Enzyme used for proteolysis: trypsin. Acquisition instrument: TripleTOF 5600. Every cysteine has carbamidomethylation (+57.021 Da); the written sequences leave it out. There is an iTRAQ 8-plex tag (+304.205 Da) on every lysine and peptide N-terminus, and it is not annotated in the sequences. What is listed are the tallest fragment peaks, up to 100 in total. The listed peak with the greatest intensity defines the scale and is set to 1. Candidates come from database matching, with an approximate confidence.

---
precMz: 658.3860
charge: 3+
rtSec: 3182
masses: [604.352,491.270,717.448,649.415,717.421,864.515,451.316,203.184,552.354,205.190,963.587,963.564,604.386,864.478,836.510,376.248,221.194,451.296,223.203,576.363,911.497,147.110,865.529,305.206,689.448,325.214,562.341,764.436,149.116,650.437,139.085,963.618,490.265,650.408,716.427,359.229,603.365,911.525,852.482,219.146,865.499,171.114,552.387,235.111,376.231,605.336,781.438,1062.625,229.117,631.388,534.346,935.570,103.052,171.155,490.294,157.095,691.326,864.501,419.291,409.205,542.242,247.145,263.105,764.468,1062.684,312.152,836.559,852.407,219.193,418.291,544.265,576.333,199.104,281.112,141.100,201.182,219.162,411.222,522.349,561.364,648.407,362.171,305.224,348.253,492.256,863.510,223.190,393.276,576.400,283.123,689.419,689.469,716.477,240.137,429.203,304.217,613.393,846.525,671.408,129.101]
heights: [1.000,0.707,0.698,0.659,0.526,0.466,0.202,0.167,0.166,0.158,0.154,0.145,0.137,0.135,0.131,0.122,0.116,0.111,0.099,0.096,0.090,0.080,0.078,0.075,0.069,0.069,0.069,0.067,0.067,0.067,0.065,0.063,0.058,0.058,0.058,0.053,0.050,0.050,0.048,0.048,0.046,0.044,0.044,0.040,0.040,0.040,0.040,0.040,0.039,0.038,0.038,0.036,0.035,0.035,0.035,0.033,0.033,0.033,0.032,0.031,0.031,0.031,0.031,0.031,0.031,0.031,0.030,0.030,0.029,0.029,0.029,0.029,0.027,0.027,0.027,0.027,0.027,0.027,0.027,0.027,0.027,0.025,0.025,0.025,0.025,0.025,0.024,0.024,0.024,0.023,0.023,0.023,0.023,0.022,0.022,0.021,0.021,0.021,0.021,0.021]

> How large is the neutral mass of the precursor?
1972.136 Da = 3 × (m/z − 1.00728).

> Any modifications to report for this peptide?
Nope.

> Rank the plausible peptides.
ADLIFVVFDPTK 0.99

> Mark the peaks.
219.146 [FV-CO internal]; 229.117 [DL internal]; 247.145 [FV internal]; 325.214 [y3++]; 348.253 [a1]; 362.171 [VFD internal]; 376.248 [b1]; 451.316 [y1]; 491.270 [b2]; 534.346 [y2-H2O]; 576.363 [a3]; 604.352 [b3]; 649.415 [y3]; 689.448 [a4]; 717.448 [b4]; 764.436 [y4]; 836.510 [a5]; 864.515 [b5]; 911.525 [y5]; 963.587 [b6]

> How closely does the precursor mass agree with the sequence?
The calculated value is m/z 658.3904, and the resulting error is -6.7 ppm.

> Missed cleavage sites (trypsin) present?
There are none.